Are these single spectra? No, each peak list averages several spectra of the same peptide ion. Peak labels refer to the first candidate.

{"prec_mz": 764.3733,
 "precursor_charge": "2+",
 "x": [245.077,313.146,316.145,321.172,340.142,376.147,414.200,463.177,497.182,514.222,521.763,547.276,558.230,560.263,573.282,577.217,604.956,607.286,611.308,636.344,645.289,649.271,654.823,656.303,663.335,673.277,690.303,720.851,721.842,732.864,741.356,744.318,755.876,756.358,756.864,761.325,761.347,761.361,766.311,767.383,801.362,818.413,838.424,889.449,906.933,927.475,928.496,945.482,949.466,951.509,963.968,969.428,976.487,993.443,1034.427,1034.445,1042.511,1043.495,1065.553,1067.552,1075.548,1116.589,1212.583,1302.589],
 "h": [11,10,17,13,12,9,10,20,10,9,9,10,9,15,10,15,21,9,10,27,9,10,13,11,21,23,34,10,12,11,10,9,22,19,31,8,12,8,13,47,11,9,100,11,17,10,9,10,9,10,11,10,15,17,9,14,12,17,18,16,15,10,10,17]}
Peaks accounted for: 321.172: y3; 636.344: y6; 767.383: y7; 838.424: y8; 951.509: y9; 1065.553: y10; 1212.583: y11; 663.335: y12^2; 720.851: y13^2; 316.145: b3; 463.177: b4; 577.217: b5; 690.303: b6; 761.347: b7; 993.443: b9; 654.823: y12-NH3^2; 673.277: b6-NH3; 744.318: b7-NH3; 376.147: int. DLM[Oxidation]
Candidate: SDLM[Oxidation]NIAMTTLSSK
Reliability: almost certain, 99%
Alternatives: none found
Formula: C62H110N16O24S2 | Cleavages seen: 10 of 13

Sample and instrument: Origin (species): Zea mays. The fragments were produced by CID.